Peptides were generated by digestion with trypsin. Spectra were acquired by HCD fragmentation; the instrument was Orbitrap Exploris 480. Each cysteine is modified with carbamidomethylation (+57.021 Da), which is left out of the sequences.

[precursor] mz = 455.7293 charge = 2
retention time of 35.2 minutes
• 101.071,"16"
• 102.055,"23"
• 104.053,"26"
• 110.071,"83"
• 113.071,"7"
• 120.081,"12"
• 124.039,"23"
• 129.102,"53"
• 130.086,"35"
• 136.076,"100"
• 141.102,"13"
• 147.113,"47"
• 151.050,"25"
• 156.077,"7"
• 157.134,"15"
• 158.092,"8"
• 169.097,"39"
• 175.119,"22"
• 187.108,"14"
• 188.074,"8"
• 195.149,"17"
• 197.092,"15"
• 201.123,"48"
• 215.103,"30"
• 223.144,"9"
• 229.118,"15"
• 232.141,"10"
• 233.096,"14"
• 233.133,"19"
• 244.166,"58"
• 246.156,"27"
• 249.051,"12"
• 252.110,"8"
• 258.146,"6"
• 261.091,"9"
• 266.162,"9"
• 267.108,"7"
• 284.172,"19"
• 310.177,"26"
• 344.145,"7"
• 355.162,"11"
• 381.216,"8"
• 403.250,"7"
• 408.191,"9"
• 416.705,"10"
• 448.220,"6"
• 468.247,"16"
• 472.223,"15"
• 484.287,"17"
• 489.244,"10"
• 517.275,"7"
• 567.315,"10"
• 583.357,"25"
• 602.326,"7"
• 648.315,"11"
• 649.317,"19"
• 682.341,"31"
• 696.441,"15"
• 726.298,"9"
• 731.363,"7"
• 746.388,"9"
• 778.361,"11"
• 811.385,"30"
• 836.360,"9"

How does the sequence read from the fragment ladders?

The precursor ion (m/z 455.7293, charge 2+) has a neutral mass of 909.444 Da.

y ladder as read from the C-terminus, with water plus a proton (19.018) as the base:
y1 147.113: +128.095 = K
y2 310.177: +163.064 = Y
y3 381.216: +71.039 = A
y4 468.247: +87.031 = S
y5 567.315: +99.068 = V
y6 682.341: +115.026 = D
y7 811.385: +129.044 = E
From the last y ion up to MH+: 99.07 = V

b series from the N-terminal end, starting value H+ (1.007):
b2 229.118: +228.111 = tentatively D + L/I, or E + V, or M + P, order unknown
b3 344.145: +115.027 = D

The matched sequence, VEDVSAYK, has a theoretical mass of 909.444 Da.

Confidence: 99%
Labelled peaks: 147.11 [y1]; 310.18 [y2]; 381.22 [y3]; 468.25 [y4]; 567.32 [y5]; 682.34 [y6]; 811.39 [y7]; 229.12 [b2]; 344.15 [b3]; 129.10 [y1-H2O]; 130.09 [y1-NH3]; 201.12 [a2]; 258.15 [internal VSA]; 102.06 [imm(E)]; 136.08 [imm(Y)]